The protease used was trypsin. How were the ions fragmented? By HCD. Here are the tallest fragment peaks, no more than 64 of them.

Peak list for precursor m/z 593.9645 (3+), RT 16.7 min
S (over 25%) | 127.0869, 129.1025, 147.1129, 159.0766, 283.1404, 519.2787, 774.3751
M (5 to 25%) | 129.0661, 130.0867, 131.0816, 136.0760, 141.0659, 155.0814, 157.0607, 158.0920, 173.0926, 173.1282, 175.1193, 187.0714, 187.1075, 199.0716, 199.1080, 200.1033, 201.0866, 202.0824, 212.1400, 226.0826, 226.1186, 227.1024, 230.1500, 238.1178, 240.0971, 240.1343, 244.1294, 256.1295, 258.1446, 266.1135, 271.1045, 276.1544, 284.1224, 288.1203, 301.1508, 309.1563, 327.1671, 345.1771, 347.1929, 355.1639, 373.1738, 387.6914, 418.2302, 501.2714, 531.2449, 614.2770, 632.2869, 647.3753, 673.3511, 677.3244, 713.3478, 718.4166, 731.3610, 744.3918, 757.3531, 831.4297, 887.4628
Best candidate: none found